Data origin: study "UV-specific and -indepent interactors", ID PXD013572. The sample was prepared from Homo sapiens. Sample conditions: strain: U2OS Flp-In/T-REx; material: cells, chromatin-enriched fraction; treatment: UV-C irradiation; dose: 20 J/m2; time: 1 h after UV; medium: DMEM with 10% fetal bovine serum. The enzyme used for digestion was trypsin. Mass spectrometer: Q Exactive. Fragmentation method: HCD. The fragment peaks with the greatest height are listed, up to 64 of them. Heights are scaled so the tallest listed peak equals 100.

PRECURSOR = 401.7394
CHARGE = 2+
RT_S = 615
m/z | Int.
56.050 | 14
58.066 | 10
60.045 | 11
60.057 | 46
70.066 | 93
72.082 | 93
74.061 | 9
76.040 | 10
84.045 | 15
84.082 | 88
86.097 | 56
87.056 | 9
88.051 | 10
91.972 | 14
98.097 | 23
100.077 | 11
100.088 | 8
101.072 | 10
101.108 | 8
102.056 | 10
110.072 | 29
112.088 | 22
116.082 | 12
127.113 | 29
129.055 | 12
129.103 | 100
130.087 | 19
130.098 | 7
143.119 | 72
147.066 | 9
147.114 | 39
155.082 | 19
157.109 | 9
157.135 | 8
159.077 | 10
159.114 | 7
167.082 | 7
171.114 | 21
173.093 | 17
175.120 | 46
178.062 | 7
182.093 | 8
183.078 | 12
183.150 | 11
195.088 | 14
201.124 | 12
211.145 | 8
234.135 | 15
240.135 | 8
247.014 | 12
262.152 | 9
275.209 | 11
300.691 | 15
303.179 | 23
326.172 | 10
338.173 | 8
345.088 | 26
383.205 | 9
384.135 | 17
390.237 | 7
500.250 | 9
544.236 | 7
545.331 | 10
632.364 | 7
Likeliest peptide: AVEEVKK, 0.85; other, 0.15
PTMs: none | Chemical formula: C35H63N9O12 | Monoisotopic mass: 801.4596 Da | Cleavages seen: 3 of 6 | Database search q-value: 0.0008 | Source protein: KH domain-containing RNA-binding protein QKI (QKI, Q96PU8) | Taxon: Homo sapiens | Precursor neutral mass: 801.464 Da | Order taken from the database: A1-V2, E3-V5
Peak assignments:
ion	m/z
imm(V)	72.082
imm(E-H2O)	84.045
imm(K-NH3)	84.082
imm(K)	101.108
imm(E)	102.056
y1-H2O	129.103
y1-NH3	130.087
a2	143.119
y1	147.114
b2	171.114
y2	275.209
y5	632.364